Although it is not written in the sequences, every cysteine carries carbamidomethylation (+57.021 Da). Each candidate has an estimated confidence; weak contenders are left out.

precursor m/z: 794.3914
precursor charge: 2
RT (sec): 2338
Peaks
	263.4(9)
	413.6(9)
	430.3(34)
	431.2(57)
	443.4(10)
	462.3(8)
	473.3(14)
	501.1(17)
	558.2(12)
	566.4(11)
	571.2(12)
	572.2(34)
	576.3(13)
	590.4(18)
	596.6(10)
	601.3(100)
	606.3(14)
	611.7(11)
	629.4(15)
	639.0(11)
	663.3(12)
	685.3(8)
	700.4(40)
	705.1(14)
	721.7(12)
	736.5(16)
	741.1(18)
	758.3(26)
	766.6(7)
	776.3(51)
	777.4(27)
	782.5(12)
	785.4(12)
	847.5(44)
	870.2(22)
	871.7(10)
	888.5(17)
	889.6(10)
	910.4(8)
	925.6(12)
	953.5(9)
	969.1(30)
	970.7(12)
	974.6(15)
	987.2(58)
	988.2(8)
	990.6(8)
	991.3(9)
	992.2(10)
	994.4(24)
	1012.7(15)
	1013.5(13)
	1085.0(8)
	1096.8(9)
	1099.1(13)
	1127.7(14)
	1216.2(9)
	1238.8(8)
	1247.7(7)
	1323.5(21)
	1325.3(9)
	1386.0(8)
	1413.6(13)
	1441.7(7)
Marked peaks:
  576.3 b5-H2O
  601.3 y5
  700.4 y6
  741.1 b6
  785.4 precursor-H2O²⁺
  847.5 y7
  870.2 b7-H2O
  888.5 b7
  889.6 b7 iso1
  987.2 b8
  988.2 b8 iso1
  994.4 y8
  1323.5 y11
  1441.7 b12
Possible identities:
- TYAEEFFVPEEVK (fairly confident)
Modifications: none; Formula: C75H106N14O24; Monoisotopic mass: 1586.7504 Da; Precursor error: +11.2 ppm; Bonds covered: 6 of 12; Protein: Transketolase (tkt, A0A136WCQ8); Residues: 280-292; Taxon: Anaerotignum neopropionicum; Observed mass: 1586.768 Da; Termini: one end was not made by the enzyme; Residues the ladder does not order: T1-Y2, A3-E5, P9-V12

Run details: Organisms in this study: Acetobacterium wieringae and Anaerotignum neopropionicum DSM 3847. Experimental condition: strain: Acetobacterium wieringae strain JM + Anaerotignum neopropionicum DSM 3847; material: cell pellet; treatment: carbon monoxide with 20 mM acetate; medium: basal medium with 1 mM formate, 0.1 g/L yeast extract, 20 mM acetate, CO/N2/CO2 (50:30:20) headspace; time: day 15; extract: SDS lysate, in-gel trypsin digest; fraction: gel slice 1. Digestion protease: trypsin. MS instrument: LTQ Orbitrap | fragmentation: CID. Fragment masses are of low resolution, good to about 0.5 m/z.